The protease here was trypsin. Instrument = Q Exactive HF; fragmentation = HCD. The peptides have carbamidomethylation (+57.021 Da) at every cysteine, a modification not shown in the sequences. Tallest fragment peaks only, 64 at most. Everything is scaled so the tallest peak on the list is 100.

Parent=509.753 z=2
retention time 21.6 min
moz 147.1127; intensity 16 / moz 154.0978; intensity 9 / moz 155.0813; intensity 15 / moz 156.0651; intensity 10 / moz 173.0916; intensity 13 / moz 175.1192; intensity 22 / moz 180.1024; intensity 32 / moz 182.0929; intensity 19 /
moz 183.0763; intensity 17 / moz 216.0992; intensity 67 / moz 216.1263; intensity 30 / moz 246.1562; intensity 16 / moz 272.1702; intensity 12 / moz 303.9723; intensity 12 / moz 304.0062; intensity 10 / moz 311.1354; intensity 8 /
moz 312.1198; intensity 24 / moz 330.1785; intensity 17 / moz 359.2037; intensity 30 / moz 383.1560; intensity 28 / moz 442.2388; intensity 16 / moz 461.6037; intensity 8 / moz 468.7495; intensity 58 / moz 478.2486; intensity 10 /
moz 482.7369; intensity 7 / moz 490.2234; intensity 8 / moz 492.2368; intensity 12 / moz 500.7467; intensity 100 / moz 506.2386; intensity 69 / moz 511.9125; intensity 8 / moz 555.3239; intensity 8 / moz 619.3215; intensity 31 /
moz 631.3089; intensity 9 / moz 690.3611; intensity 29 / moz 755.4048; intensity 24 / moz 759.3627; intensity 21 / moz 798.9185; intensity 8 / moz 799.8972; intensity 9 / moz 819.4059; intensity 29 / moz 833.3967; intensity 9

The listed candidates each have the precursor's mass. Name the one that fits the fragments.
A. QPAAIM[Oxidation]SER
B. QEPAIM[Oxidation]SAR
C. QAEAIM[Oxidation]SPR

The answer is QAEAIM[Oxidation]SPR, option C.

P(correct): 99%
Assigned peaks: 175.1192 [y1]; 272.1702 [y2]; 359.2037 [y3]; 506.2386 [y4]; 619.3215 [y5]; 690.3611 [y6]; 819.4059 [y7]; 442.2388 [y4-CH4SO]; 555.3239 [y5-CH4SO]; 755.4048 [y7-CH4SO]; 182.0929 [b2-H2O]; 183.0763 [b2-NH3]; 311.1354 [b3-H2O]; 312.1198 [b3-NH3]; 383.1560 [b4-NH3]; 500.7467 [precursor-H2O^2]